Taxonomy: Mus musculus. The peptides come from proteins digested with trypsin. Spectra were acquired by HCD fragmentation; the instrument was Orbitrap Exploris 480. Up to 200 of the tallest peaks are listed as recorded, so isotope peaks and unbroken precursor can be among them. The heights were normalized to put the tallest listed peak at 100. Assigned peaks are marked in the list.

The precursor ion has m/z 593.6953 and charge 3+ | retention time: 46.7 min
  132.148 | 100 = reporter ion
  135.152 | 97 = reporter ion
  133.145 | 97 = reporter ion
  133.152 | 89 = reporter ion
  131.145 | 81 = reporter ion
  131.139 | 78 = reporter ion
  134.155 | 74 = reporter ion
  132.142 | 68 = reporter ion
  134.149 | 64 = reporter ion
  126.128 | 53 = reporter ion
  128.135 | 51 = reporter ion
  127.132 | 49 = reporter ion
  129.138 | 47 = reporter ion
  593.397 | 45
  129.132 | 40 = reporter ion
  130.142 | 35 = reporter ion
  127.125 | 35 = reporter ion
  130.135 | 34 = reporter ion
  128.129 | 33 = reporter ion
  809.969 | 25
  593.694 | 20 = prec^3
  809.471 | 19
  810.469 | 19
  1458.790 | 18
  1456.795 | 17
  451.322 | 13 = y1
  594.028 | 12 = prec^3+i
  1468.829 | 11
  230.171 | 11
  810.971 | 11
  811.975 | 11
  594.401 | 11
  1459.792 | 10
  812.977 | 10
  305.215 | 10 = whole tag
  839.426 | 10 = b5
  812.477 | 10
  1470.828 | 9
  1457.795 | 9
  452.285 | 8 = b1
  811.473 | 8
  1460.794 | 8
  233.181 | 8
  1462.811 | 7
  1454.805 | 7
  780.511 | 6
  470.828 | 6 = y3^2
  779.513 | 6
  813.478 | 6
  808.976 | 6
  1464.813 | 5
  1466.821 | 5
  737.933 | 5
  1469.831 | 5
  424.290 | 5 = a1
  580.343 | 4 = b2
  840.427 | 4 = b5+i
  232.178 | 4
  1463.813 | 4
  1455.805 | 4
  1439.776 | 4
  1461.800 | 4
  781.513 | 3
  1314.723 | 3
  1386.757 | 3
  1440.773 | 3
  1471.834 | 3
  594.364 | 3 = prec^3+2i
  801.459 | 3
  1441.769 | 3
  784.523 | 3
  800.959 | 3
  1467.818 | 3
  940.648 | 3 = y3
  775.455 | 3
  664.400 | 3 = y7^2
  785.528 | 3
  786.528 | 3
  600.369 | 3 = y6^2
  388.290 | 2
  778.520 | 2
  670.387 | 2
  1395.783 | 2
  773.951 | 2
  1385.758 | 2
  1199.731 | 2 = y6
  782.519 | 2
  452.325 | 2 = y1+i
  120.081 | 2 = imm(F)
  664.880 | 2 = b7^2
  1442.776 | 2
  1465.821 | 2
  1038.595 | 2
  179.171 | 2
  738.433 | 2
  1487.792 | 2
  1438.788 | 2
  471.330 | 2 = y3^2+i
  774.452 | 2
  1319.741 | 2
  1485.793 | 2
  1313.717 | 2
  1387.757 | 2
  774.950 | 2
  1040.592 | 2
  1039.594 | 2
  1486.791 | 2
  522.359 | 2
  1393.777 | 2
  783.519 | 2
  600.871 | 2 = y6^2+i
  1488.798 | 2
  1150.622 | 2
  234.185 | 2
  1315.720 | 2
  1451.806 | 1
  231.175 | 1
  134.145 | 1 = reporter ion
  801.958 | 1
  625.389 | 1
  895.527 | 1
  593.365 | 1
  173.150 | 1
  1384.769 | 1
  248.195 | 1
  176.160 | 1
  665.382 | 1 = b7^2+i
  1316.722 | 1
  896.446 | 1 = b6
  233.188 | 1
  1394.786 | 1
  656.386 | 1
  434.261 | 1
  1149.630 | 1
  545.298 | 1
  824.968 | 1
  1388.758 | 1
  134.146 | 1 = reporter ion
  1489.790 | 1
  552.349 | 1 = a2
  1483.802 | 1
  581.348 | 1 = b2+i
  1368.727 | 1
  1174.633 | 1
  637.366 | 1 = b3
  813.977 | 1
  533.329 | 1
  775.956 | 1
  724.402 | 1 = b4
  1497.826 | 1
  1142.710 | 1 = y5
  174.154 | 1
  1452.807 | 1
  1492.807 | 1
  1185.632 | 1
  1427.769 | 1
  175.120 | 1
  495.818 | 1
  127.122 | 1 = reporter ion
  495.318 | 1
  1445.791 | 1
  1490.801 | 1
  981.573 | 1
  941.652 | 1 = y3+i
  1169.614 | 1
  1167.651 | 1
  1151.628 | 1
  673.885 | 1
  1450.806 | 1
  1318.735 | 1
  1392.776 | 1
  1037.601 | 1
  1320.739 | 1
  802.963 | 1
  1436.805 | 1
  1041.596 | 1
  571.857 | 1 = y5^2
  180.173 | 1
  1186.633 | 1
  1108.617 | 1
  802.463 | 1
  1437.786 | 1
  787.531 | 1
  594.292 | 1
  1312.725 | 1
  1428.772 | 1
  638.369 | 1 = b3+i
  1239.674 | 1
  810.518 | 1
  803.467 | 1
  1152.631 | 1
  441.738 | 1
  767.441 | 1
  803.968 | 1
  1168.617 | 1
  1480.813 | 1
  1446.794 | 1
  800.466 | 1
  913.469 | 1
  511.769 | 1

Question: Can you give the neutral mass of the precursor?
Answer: The m/z less the proton mass (1.00728), all multiplied by 3, is 1778.064 Da.

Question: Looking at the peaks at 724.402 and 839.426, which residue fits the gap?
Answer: Subtraction gives 115.024, which matches the residue mass of aspartate (D) (115.027).

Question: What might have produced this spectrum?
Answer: [TMTpro]-FQGSDGK[TMTpro]K[TMTpro]
Estimated confidence: very high, 99%
Lower-ranked matches: none